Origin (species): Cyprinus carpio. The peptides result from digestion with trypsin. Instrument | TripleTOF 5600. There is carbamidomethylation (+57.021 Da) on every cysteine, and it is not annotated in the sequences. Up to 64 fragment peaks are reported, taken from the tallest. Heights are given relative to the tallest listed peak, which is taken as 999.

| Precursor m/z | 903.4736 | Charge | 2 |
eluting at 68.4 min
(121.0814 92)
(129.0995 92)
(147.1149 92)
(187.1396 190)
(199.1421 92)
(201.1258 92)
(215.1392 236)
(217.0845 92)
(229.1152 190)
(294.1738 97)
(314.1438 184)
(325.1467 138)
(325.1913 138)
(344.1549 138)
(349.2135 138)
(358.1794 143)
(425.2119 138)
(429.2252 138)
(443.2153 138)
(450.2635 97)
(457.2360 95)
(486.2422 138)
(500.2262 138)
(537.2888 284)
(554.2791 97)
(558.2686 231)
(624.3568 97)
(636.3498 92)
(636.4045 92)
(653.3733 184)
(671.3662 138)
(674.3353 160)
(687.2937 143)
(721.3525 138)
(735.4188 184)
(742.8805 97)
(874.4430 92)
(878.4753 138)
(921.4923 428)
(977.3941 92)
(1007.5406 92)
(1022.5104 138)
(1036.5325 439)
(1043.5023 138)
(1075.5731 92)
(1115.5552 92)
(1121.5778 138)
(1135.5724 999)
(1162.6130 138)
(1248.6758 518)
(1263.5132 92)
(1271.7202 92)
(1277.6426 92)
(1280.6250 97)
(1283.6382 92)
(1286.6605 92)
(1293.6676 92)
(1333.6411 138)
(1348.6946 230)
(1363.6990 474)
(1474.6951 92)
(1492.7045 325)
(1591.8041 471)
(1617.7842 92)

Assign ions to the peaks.
147.1149: y1, 349.2135: y3, 450.2635: y4, 537.2888: y5, 636.3498: y6, 735.4188: y7, 921.4923: y9, 1036.5325: y10, 1135.5724: y11, 1248.6758: y12, 1363.6990: y13, 1591.8041: y15, 215.1392: b2, 558.2686: b5, 671.3662: b6, 443.2153: internal DIVD

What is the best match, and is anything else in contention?
TIVEDIVDGEVVSTTTK [high]

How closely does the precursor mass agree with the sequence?
We calculate m/z 903.4726, so the error is +1.1 ppm.